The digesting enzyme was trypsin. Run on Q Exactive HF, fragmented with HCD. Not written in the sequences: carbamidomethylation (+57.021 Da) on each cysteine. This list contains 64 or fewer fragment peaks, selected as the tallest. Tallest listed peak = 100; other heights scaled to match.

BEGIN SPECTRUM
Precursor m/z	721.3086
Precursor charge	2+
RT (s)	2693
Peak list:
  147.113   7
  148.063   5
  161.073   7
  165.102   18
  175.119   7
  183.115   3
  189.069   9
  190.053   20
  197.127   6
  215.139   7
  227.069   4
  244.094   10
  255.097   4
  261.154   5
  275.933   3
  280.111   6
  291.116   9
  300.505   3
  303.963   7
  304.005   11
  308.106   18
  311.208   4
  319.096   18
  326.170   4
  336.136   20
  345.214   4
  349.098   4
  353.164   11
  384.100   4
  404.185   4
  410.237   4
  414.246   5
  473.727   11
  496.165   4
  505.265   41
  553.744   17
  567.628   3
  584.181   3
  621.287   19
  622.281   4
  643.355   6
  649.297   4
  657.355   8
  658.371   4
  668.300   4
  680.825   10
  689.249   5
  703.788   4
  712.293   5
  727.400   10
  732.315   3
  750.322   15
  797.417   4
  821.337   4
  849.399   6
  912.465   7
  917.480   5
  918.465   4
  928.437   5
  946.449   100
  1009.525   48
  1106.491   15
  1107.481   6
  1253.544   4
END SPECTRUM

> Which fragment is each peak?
{"147.113": "y1 +K", "261.154": "y2 +N", "621.287": "y6", "750.322": "y7 +E", "849.399": "y8 +V", "946.449": "y9 +P", "473.727": "y9^2+", "1106.491": "y10 +C", "553.744": "y10^2+", "1253.544": "y11 +F", "189.069": "b2 +GM", "336.136": "b3 +F", "496.165": "b4 +C", "821.337": "b7 +PVE", "732.315": "y7-H2O", "928.437": "y9-H2O", "161.073": "a2", "712.293": "precursor-H2O^2+", "197.127": "int PV", "244.094": "int EN", "280.111": "int FC-CO", "308.106": "int FC", "326.170": "int PVE"}

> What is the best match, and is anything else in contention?
GMFCPVEGSSENK (99%)

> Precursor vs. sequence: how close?
Expected m/z 721.3080; deviation +0.9 ppm.